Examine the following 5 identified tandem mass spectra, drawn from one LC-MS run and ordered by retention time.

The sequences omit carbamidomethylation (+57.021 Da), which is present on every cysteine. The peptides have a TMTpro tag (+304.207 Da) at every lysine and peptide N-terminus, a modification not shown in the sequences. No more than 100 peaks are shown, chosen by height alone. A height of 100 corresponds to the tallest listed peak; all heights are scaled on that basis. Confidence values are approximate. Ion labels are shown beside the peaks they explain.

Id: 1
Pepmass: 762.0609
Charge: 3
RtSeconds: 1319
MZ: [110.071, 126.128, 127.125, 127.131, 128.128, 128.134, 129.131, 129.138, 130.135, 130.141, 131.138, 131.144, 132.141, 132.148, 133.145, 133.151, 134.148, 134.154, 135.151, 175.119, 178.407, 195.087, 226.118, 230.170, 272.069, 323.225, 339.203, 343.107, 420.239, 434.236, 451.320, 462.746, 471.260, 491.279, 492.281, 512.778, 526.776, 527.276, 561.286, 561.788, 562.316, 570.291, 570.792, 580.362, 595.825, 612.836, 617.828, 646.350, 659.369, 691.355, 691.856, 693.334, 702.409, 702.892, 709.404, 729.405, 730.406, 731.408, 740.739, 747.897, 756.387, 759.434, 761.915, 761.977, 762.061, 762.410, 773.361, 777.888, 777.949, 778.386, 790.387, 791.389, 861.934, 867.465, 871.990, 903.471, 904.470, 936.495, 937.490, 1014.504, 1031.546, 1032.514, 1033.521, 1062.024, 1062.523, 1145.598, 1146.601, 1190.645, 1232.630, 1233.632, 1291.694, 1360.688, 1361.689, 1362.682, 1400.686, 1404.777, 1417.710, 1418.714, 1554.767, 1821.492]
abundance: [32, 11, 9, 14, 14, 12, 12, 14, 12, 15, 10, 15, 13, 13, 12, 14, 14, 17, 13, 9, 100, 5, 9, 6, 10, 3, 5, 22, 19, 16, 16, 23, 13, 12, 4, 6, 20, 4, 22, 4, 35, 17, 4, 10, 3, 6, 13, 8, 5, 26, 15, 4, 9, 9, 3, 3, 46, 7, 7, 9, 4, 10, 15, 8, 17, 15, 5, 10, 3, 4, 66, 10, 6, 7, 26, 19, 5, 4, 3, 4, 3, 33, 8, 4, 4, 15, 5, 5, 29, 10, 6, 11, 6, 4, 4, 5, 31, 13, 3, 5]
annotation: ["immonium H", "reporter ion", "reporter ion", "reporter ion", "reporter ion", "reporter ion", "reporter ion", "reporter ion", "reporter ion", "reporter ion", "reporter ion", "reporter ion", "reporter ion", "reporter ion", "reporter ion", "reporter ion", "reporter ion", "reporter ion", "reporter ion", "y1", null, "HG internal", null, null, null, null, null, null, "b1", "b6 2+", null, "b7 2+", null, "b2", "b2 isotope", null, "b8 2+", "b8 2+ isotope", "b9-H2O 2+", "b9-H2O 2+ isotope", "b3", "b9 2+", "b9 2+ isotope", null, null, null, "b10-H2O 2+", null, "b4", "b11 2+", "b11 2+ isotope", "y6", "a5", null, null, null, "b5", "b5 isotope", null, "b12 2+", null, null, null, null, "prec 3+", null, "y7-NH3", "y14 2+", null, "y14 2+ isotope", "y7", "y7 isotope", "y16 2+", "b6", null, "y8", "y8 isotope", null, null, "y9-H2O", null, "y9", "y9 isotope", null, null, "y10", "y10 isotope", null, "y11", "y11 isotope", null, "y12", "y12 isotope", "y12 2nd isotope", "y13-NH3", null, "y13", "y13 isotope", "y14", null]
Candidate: DAAPAHGQSIEIPSACISR
How sure: 99%
Other contenders: none
PTMs: only the fixed ones
Monoisotopic mass: 2283.1602 Da
Intensity explained: 72%

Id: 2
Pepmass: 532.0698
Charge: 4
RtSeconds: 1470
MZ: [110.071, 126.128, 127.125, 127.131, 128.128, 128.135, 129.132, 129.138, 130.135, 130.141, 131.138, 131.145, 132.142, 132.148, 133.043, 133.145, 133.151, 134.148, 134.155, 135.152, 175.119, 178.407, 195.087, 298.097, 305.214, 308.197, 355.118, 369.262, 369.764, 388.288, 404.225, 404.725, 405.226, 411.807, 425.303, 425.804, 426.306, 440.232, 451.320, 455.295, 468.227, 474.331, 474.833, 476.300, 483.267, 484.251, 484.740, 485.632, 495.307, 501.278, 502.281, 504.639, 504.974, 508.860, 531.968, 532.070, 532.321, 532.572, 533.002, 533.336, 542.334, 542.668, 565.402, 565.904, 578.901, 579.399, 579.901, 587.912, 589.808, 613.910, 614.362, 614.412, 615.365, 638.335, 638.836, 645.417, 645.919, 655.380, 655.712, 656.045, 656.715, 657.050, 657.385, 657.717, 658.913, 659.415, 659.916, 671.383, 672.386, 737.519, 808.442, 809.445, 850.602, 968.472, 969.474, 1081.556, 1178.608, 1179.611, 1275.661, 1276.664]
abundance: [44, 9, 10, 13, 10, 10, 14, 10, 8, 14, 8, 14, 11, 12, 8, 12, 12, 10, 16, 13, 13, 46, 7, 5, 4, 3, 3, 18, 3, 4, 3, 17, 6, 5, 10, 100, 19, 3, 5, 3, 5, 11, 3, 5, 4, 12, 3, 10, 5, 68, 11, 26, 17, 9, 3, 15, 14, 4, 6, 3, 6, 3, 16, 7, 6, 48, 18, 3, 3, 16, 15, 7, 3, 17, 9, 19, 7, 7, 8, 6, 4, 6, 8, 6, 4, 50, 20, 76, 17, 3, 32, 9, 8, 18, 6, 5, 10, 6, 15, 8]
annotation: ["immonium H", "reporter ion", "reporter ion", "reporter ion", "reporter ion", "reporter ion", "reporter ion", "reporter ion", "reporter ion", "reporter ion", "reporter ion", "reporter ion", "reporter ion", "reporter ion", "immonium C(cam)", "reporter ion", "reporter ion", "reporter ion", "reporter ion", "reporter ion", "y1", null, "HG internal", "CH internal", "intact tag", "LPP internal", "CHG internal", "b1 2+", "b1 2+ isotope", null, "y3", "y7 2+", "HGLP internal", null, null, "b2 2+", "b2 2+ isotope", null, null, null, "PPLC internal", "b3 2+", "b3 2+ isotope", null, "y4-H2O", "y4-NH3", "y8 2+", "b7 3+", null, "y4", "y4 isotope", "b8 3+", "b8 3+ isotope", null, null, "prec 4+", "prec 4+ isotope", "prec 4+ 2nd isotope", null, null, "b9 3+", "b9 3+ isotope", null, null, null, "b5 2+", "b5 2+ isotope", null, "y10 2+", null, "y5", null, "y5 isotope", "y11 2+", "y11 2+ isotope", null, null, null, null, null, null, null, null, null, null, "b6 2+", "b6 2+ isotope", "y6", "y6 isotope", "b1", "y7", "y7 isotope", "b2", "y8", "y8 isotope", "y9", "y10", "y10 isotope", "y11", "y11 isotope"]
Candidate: KLPPLCHGLPTQR
How sure: 99%
Other contenders: none
PTMs: only the fixed ones
Monoisotopic mass: 2124.2487 Da
Intensity explained: 82%

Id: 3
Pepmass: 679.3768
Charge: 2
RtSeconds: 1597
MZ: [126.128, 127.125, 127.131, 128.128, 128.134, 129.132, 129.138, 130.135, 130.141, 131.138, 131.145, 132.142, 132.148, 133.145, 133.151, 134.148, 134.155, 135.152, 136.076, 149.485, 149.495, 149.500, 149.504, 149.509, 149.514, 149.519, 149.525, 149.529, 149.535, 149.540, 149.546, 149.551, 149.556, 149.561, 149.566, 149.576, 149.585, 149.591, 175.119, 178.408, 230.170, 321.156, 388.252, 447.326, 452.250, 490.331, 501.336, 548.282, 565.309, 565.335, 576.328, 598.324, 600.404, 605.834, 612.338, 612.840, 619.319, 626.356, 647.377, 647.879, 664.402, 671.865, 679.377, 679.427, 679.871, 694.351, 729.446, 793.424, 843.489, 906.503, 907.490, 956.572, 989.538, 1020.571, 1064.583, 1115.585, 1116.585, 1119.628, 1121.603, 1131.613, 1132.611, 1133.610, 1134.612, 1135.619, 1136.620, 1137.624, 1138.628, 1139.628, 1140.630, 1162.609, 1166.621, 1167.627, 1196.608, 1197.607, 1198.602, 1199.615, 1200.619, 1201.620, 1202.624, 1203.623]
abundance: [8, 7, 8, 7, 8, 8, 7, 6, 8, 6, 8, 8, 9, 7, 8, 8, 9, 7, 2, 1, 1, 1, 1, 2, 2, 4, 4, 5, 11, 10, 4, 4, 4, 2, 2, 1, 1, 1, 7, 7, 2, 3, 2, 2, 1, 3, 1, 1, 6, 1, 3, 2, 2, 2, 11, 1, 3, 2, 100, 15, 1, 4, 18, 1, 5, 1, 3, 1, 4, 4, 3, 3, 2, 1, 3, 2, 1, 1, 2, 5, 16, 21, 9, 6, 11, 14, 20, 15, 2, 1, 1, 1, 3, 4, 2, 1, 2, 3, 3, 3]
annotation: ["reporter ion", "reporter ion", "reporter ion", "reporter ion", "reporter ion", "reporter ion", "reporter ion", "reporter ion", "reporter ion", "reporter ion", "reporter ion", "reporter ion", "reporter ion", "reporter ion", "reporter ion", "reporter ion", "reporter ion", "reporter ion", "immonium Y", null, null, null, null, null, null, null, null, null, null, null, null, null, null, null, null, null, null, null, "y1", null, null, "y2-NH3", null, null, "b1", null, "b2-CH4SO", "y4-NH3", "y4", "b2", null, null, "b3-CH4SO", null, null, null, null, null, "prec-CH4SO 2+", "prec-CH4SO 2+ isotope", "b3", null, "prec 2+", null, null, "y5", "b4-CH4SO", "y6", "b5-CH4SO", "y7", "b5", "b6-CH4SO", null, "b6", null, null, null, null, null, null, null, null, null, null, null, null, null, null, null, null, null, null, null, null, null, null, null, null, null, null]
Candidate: M[+15.9949]LVENLYR
How sure: 90%
Other contenders: none
PTMs: oxidation on M1
Monoisotopic mass: 1356.7396 Da
Intensity explained: 54%

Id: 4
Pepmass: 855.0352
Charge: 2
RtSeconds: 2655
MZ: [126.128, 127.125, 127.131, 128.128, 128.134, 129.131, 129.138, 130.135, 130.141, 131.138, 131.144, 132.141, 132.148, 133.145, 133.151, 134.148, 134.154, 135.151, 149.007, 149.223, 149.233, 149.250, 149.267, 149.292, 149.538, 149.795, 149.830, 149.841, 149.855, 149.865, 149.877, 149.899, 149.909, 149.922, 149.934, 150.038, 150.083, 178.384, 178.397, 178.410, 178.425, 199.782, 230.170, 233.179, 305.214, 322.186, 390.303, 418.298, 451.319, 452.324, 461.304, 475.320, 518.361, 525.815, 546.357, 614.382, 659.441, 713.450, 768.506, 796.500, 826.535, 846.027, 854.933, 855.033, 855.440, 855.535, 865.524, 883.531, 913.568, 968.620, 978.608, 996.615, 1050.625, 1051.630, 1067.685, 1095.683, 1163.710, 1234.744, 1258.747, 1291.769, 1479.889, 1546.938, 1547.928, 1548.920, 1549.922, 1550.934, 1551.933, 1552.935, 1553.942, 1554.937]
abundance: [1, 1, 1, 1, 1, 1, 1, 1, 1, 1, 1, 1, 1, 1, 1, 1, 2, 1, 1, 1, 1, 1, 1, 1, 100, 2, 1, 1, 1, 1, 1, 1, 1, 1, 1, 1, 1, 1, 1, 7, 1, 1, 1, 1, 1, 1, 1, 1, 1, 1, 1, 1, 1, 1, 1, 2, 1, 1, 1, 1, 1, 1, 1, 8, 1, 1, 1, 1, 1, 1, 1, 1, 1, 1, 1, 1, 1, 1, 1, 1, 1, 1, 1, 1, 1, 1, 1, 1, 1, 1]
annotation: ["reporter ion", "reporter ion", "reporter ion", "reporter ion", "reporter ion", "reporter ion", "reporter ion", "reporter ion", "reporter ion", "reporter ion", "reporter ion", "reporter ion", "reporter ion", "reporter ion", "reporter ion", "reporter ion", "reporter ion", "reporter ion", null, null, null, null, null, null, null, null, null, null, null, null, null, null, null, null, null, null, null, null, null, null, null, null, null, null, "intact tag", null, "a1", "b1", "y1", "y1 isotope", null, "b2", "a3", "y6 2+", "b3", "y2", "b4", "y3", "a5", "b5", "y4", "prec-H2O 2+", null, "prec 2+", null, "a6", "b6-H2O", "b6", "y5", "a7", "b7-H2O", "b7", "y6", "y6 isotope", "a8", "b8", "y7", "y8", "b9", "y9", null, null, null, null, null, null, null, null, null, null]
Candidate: LGAIHSLVYK
How sure: 90%
Other contenders: none
PTMs: only the fixed ones
Monoisotopic mass: 1708.0533 Da
Intensity explained: 28%

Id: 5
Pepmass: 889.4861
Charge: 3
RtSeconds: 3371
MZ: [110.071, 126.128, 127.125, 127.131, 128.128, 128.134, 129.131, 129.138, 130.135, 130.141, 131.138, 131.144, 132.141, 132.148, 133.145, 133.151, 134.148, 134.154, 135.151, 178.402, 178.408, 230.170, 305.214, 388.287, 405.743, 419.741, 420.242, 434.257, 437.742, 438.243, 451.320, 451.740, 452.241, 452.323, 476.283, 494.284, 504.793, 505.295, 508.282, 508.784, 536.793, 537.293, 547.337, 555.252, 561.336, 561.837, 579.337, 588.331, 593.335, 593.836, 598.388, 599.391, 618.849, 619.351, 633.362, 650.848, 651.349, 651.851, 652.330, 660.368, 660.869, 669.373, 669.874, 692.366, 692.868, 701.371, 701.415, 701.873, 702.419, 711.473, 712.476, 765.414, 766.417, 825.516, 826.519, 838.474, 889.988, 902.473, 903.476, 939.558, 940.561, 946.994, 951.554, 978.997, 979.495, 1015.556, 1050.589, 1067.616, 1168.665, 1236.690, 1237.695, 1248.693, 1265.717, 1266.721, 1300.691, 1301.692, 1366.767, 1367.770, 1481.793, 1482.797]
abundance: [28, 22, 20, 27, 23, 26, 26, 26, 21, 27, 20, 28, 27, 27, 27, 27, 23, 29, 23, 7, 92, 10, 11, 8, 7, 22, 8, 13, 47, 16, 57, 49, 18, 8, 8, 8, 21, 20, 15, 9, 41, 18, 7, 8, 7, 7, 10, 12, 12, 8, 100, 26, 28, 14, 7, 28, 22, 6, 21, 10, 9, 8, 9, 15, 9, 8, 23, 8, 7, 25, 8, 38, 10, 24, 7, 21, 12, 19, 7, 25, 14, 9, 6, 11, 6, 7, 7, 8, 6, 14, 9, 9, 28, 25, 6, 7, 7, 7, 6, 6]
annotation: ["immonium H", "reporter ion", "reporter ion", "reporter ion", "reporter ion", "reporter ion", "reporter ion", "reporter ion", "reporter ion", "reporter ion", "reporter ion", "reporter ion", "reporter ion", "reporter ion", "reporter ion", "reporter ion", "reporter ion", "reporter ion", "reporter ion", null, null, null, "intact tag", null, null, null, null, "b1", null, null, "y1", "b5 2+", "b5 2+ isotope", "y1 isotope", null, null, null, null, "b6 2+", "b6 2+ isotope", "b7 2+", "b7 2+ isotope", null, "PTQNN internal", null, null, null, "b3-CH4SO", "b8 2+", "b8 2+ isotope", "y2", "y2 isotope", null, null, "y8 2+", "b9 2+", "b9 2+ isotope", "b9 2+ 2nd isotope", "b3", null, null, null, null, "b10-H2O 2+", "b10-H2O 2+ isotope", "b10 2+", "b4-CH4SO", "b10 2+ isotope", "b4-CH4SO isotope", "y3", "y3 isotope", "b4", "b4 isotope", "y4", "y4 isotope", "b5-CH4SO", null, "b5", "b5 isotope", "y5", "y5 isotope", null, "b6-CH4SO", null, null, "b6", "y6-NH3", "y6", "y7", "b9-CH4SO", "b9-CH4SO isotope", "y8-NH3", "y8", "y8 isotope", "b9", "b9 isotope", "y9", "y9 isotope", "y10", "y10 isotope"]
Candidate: EAM[+15.9949]LHLGIDTPTQNNIFK
How sure: 99%
Other contenders: none
PTMs: oxidation on M3
Monoisotopic mass: 2665.4395 Da
Intensity explained: 77%

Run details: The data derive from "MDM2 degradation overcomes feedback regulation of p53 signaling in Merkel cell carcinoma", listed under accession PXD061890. Taxonomy: Homo sapiens. The study tests whether degrading MDM2 (KTX-049, KT-253) activates p53 more potently than inhibiting it (DS-3032) in Merkel cell carcinoma. In this dataset, virus-positive MCC cell lines MKL-1 and WaGa were treated in triplicate with DMSO, KTX-049 or DS-3032 for 1 or 24 h. Their proteomes were profiled by TMT multiplexing, with each run being one fraction of a cell-line plex. The enzyme used for digestion was trypsin. Acquisition: HCD on Orbitrap Fusion Lumos.